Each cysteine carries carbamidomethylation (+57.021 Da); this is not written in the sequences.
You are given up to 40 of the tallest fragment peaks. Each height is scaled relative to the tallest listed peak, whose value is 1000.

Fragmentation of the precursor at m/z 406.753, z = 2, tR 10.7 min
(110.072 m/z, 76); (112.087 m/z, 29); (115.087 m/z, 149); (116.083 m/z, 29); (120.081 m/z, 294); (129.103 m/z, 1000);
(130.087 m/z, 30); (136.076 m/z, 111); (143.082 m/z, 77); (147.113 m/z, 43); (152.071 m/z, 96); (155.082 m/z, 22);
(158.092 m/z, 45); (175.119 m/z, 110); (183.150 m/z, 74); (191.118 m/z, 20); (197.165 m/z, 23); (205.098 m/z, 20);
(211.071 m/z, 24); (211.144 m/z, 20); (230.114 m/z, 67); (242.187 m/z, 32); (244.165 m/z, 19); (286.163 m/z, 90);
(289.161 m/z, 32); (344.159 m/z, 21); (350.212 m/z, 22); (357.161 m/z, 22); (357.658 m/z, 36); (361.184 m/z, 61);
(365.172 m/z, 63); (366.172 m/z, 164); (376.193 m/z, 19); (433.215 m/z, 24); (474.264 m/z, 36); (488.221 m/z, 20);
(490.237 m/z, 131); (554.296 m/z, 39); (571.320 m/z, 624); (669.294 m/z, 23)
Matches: no reliable match

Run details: Sample: Homo sapiens. Sample conditions: strain: HCT116 (prey membrane proteins); material: streptavidin pull-down eluate; genotype: radD deletion F. nucleatum bait; treatment: bait: biotinylated F. nucleatum membrane proteins. Digestion: trypsin. These are HCD spectra acquired on Q Exactive HF.